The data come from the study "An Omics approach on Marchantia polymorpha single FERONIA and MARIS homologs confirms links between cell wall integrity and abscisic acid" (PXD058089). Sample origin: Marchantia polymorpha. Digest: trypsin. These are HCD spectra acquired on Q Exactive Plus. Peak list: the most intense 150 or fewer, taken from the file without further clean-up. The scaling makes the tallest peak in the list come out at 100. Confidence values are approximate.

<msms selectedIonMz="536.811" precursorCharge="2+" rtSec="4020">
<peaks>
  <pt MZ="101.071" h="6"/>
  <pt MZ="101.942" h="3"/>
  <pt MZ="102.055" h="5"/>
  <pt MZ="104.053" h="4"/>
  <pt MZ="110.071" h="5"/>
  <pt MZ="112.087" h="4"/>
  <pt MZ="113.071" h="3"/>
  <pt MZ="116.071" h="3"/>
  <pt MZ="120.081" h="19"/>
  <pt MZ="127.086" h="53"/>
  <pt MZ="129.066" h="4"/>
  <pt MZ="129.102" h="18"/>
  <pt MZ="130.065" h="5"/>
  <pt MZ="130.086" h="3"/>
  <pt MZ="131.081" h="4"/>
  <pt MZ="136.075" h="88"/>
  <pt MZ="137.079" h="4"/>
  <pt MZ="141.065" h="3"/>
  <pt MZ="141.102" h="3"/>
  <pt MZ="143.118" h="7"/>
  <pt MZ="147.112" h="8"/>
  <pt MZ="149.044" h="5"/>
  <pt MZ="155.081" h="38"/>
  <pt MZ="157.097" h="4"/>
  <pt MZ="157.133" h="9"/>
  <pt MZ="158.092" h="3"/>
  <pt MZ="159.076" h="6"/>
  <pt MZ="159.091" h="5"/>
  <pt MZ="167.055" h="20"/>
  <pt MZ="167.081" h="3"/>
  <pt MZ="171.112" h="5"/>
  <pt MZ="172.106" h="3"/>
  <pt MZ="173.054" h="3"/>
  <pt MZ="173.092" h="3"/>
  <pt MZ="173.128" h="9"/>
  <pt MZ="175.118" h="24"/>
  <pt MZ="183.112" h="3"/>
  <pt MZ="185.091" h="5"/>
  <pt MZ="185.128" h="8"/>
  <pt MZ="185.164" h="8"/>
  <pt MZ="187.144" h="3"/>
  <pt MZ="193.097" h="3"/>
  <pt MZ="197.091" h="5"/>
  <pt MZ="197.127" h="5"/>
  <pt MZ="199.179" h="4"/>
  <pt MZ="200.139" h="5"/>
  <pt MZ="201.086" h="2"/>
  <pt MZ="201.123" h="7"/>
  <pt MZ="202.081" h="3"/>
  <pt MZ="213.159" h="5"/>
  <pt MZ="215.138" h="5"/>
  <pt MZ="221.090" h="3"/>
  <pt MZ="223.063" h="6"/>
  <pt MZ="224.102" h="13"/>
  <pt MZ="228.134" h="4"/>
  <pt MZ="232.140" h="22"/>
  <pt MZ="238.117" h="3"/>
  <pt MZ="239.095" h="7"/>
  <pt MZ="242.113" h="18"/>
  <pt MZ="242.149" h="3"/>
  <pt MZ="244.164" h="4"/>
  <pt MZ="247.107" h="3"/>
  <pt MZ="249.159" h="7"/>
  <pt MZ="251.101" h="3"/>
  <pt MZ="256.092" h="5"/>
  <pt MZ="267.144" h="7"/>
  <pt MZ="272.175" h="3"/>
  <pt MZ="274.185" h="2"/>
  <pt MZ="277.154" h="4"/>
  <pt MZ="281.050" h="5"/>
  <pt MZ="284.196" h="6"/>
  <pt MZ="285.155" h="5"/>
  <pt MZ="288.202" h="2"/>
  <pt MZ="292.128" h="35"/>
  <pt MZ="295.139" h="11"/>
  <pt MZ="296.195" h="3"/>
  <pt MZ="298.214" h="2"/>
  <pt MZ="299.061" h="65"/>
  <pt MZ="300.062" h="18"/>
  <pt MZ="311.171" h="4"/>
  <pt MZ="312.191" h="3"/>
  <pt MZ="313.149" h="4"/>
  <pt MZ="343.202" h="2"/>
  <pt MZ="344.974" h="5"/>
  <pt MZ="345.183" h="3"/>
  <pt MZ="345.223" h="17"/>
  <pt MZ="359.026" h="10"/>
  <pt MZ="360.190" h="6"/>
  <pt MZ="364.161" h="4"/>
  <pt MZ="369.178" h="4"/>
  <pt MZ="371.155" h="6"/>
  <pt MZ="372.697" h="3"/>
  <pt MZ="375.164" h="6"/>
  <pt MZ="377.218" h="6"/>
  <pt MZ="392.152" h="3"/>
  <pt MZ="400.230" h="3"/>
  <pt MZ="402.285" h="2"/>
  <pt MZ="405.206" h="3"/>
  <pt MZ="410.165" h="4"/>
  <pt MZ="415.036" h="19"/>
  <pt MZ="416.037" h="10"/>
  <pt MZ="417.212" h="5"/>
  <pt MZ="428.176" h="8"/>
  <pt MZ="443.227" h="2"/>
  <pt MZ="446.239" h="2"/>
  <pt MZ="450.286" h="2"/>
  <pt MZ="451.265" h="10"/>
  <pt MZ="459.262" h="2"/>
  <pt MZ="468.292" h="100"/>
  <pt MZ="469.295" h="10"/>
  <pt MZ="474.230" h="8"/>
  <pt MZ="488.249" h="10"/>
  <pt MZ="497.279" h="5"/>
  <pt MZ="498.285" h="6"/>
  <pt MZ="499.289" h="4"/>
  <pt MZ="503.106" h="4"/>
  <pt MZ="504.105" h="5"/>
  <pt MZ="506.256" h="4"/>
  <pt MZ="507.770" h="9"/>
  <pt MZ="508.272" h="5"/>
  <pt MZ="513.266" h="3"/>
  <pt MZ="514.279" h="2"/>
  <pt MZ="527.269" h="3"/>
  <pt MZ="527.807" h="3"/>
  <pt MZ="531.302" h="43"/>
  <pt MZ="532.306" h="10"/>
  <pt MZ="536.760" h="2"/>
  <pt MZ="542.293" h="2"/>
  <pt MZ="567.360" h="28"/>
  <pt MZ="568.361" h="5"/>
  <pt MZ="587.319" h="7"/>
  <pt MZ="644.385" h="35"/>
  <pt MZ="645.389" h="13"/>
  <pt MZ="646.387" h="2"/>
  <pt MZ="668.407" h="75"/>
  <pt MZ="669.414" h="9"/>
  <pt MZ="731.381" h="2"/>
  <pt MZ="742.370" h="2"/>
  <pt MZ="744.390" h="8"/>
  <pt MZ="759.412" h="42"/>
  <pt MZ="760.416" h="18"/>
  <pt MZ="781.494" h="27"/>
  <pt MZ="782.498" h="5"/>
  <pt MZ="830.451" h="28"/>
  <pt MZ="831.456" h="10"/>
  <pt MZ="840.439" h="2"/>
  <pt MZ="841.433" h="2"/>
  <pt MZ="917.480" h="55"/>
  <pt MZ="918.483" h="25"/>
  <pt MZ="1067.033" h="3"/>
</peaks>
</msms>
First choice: AGYLTVPPVR
Probability: 99%
Modifications: none
Elemental formula: C50H81N13O13
Intensity explained: 30%
Backbone bonds with an ion: 7 of 9
Identified fragments: y4 468.292, imm Y 136.075, y6 668.407, b3 292.128, y5 567.360, y7 781.494, y1 175.118, y4-NH3 451.265, y4 isotope 469.295, b5-H2O 488.249, y6 isotope 669.414, b6-H2O 587.319, a2 101.071, y5 isotope 568.361, y7 isotope 782.498, imm Y isotope 137.079, b2 129.066, b5 506.256, imm R-NH3 112.087, y1-NH3 158.092, parent-H2O^2+ 527.807, y2 274.185